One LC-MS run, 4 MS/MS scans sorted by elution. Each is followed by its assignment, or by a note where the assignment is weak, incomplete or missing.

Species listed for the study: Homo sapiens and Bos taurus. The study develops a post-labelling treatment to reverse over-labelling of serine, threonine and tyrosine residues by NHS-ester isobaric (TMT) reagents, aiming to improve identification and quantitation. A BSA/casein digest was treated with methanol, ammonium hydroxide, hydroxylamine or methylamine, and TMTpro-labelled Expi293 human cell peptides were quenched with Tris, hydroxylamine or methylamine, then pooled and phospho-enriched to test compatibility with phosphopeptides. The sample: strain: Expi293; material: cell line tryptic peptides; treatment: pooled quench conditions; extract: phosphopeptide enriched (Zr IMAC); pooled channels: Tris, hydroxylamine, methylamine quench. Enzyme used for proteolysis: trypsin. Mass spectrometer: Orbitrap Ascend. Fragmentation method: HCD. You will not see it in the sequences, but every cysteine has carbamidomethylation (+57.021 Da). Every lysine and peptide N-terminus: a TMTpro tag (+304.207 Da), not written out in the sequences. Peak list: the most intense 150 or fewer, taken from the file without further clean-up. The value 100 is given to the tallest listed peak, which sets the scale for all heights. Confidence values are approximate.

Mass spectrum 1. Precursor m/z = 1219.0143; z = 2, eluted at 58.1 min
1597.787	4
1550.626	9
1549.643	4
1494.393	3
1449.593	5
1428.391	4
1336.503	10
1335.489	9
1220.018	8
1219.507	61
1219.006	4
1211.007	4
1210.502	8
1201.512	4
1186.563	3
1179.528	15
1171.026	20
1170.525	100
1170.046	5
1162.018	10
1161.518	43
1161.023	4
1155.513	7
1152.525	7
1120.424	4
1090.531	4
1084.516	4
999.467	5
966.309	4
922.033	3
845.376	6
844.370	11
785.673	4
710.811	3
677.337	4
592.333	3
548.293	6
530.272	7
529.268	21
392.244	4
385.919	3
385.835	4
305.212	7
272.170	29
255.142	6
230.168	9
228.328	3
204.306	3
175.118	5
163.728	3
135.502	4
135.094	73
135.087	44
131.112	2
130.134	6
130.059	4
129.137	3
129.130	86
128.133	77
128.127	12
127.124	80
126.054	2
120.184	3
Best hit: SSS(ph)EITLSECDAEDAGEPR, moderate; alternatively SS(ph)SEITLSECDAEDAGEPR, very weak
Localization is not certain.
Precursor neutral mass: 2436.014 Da
Fragment annotation under the best match:
127.124	reporter
128.127	reporter
128.133	reporter
129.130	reporter
129.137	reporter
130.134	reporter
175.118	y1
255.142	y2-NH3
272.170	y2
305.212	tag ion
392.244	b1
529.268	y5
530.272	y5 13C
548.293	b3-H3PO4
677.337	b4-H3PO4
844.370	y8
845.376	y8 13C
1084.516	b7-H2O
1210.502	precursor-NH3^2
1211.007	precursor-NH3^2 13C
1219.006	precursor^2
1335.489	y12
1336.503	y12 13C
1549.643	y14

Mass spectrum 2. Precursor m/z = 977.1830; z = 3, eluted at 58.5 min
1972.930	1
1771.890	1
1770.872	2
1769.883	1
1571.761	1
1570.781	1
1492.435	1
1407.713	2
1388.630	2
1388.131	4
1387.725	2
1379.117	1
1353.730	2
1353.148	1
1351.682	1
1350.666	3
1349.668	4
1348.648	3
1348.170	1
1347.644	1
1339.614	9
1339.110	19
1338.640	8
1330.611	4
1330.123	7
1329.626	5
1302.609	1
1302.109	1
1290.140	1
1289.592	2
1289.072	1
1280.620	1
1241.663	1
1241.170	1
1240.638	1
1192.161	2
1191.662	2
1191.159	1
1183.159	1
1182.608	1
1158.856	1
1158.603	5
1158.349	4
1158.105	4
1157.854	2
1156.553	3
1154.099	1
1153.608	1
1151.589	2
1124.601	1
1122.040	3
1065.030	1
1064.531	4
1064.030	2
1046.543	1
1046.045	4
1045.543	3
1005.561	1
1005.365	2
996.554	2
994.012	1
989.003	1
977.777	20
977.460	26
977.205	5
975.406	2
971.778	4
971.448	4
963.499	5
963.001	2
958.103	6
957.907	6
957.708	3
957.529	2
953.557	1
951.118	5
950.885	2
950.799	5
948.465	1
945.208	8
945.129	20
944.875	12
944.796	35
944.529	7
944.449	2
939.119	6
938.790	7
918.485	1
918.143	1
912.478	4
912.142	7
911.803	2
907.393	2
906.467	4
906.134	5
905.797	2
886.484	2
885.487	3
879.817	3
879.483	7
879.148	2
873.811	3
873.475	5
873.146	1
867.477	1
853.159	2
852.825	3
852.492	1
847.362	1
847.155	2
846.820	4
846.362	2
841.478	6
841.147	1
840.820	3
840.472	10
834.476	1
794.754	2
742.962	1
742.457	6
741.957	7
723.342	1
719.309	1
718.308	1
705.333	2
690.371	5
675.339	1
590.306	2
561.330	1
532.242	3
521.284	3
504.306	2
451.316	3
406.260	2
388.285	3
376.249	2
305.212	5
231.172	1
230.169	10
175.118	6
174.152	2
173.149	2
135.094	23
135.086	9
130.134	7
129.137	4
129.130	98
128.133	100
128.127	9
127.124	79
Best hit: AQGEPVAGHES(ph)PKIPYEK, strong
Mass error: -10.1 ppm
Matched intensity: 44%
Precursor neutral mass: 2928.527 Da
Fragment annotation:
127.124	reporter
128.127	reporter
128.133	reporter
129.130	reporter
129.137	reporter
130.134	reporter
305.212	tag ion
376.249	b1
451.316	y1
504.306	b2
561.330	b3
675.339	b11-H3PO4^2
690.371	b4
741.957	y7^2
742.457	y7^2 13C
742.962	y7^2 13C2
840.472	y4
841.478	y4 13C
944.529	precursor-H3PO4^3
953.557	y5
957.529	b7
989.003	b13^2
1045.543	b14^2
1046.045	b14^2 13C
1046.543	b14^2 13C2
1349.668	b11-H3PO4
1350.666	b11-H3PO4 13C

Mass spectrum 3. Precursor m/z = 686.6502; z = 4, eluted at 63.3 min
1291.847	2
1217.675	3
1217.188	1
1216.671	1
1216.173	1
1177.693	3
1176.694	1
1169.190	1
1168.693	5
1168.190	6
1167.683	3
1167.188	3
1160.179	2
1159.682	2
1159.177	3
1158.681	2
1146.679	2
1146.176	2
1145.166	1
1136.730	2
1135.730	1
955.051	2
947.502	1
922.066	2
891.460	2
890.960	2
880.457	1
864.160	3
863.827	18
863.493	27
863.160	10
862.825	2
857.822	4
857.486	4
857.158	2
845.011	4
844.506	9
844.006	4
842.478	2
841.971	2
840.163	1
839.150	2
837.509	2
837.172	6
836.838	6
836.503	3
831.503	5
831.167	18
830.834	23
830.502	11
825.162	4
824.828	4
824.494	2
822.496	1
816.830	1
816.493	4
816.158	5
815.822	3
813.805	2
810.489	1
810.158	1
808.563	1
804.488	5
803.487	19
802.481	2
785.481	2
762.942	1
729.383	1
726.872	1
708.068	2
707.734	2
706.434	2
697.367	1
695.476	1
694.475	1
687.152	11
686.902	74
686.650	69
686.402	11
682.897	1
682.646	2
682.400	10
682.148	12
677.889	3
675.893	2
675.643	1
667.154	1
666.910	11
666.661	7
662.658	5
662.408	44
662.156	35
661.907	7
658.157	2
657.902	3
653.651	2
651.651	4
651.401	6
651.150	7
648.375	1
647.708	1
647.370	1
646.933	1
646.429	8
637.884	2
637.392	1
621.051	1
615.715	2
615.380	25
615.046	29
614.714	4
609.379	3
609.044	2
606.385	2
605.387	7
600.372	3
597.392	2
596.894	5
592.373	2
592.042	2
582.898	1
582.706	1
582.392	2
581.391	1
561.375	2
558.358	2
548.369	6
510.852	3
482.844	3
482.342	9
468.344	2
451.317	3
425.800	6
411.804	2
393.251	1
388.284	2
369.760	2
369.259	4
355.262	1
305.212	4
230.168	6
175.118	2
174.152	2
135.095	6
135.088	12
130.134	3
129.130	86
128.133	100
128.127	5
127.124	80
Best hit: KLIGTAVPQRTS(ph)PTGPK, strong; alternatively KLIGTAVPQRT(ph)SPTGPK, very weak
Localization is not certain.
Mass error: -9.5 ppm
Matched intensity: 60%
Precursor neutral mass: 2742.572 Da
Fragment annotation under the best match:
127.124	reporter
128.127	reporter
128.133	reporter
129.130	reporter
130.134	reporter
305.212	tag ion
369.259	b1^2
369.760	b1^2 13C
425.800	b2^2
451.317	y1
482.342	b3^2
482.844	b3^2 13C
510.852	b4^2
548.369	y2
558.358	b10^3
561.375	b5^2
592.042	b11^3
592.373	b11^3 13C
596.894	b6^2
597.392	b6^2 13C
605.387	y3
606.385	y3 13C
646.429	b7^2
646.933	b7^2 13C
662.156	precursor-H3PO4^4
662.408	precursor-H3PO4^4 13C
662.658	precursor-H3PO4^4 13C2
677.889	y10-H3PO4^2
682.148	precursor-H2O^4
682.400	precursor-NH3^4
682.646	precursor-NH3^4 13C
682.897	precursor-NH3^4 13C2
686.650	precursor^4
686.902	precursor^4 13C
687.152	precursor^4 13C2
706.434	y4
726.872	y10^2
762.942	y12-H3PO4^2
785.481	y5-H2O
803.487	y5
804.488	y5 13C
841.971	y14-H3PO4^2
842.478	y14-H3PO4^2 13C
890.960	y14^2
891.460	y14^2 13C
922.066	b12-H3PO4^2
947.502	y15^2
955.051	y16-H3PO4^2
1291.847	b7

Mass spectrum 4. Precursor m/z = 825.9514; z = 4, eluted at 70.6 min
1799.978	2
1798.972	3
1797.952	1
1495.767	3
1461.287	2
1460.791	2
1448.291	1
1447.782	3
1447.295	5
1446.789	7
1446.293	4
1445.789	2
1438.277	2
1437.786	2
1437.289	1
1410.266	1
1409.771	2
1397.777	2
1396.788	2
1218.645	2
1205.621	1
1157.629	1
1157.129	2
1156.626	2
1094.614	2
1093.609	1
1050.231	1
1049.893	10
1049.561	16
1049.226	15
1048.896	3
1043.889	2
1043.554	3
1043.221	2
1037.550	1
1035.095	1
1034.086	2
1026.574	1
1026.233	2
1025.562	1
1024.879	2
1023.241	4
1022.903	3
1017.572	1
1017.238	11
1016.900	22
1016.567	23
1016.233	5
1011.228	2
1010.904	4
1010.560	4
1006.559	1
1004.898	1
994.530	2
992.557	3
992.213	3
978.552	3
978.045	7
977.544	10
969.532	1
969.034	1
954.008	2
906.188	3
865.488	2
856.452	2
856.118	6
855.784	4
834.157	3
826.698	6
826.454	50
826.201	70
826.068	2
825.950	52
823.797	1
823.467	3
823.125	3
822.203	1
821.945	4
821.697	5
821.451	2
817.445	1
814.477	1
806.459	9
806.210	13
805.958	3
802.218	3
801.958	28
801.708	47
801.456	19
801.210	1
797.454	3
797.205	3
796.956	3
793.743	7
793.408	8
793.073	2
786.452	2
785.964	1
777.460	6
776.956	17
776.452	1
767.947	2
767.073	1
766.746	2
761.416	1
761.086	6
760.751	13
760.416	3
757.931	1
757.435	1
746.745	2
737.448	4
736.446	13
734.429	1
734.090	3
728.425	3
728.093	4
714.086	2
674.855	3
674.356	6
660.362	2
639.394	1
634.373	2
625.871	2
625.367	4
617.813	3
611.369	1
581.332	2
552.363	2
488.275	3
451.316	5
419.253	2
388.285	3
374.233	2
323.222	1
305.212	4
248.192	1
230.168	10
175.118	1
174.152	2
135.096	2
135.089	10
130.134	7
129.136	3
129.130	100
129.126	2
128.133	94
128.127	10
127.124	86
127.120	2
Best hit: NS(ph)SEKLPTELSKEEPSTK, moderate; alternatively NSS(ph)EKLPTELSKEEPSTK, very weak
Localization is not certain.
Precursor neutral mass: 3299.776 Da
Fragment annotation under the best match:
127.120	reporter
127.124	reporter
128.127	reporter
128.133	reporter
129.126	reporter
129.130	reporter
129.136	reporter
130.134	reporter
305.212	tag ion
419.253	b1
451.316	y1
488.275	b2-H3PO4
552.363	y2
617.813	b5^2
625.367	b6-H3PO4^2
625.871	b6-H3PO4^2 13C
639.394	y3
674.356	b6^2
674.855	b6^2 13C
736.446	y4
737.448	y4 13C
757.435	y8^2
757.931	y8^2 13C
801.456	precursor-H3PO4^4
801.708	precursor-H3PO4^4 13C
801.958	precursor-H3PO4^4 13C2
821.451	precursor-H2O^4
821.697	precursor-NH3^4
821.945	precursor-NH3^4 13C
822.203	precursor-NH3^4 13C2
825.950	precursor^4
826.201	precursor^4 13C
826.454	precursor^4 13C2
826.698	precursor^4 13C3
855.784	b14^3
856.118	b14^3 13C
856.452	b14^3 13C2
865.488	y5
969.034	y12-NH3^2
969.532	y12-NH3^2 13C
977.544	y12^2
978.045	y12^2 13C
978.552	y12^2 13C2
994.530	y6
1034.086	y13^2
1218.645	b13^2